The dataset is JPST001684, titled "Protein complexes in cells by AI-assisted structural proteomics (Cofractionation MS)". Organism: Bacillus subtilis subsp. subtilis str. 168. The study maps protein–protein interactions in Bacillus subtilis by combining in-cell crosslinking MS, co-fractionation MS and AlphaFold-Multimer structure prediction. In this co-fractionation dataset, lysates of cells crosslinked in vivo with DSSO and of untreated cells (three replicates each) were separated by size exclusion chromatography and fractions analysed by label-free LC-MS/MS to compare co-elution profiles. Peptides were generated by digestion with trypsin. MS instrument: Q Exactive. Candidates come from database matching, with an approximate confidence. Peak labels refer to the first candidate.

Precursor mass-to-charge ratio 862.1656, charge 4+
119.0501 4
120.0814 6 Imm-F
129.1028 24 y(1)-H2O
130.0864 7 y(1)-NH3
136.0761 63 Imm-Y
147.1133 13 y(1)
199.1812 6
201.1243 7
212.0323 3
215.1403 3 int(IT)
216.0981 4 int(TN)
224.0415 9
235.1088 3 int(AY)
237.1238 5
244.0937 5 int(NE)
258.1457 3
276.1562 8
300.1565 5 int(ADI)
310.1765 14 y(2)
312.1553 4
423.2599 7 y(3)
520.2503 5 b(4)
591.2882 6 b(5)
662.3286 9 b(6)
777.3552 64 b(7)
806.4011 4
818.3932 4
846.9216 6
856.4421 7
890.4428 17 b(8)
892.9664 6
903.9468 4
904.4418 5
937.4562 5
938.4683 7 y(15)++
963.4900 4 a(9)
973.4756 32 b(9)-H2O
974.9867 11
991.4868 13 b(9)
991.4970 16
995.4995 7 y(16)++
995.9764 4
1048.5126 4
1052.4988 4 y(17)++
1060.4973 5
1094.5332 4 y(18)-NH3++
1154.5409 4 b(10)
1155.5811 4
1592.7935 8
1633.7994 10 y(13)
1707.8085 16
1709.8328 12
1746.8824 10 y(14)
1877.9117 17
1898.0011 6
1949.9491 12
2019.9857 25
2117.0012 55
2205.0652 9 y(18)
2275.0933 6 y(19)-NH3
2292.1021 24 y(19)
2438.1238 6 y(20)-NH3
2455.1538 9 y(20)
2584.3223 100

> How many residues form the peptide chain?
The peptide has 29 residues.

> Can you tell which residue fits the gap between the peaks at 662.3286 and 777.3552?
gap=115.0266; residue=aspartate (D); residue mass=115.0269

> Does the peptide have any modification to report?
The answer is no.

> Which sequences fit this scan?
REAYAADITYSTNNELGFDYLRDNMVLYK
Match confidence: 0.99
Also possible: n/a

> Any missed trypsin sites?
The number of missed sites is 2: after R1 and R22.

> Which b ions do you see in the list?
b4, b5, b6, b7, b8, b9 and b10.

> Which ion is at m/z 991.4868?
At m/z 991.4868 the ion is b(9), which denotes the first 9 residues (REAYAADIT), charge 1+.

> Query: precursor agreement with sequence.
The calculated m/z equals 862.1647; accordingly, the error equals +1.1 ppm.